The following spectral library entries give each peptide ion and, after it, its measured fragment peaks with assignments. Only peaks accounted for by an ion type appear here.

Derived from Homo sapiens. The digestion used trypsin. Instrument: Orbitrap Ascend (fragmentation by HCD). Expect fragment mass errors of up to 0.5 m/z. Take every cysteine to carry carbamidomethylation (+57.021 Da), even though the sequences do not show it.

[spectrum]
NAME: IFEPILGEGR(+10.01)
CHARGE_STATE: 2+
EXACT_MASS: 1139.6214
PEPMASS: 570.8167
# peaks
	120.06 : 0.25 <immonium F>
	185.09 : 0.09 <y1>
	233.14 : 0.41 <a2>
	242.12 : 0.08 <y2>
	261.16 : 0.18 <b2>
	376.18 : 0.11 <y7^2>
	390.24 : 0.06 <b3>
	428.19 : 0.20 <y4>
	523.28 : 0.04 <y5-H2O>
	541.30 : 0.27 <y5>
	542.46 : 0.06 <y5 isotope>
	654.43 : 0.11 <y6>
	695.45 : 0.05 <b6-H2O>
	751.51 : 1.00 <y7>
	862.45 : 0.07 <y8-H2O>
	880.52 : 0.34 <y8>
	899.57 : 0.03 <b8>
	1027.57 : 0.15 <y9>
How sure: 0.99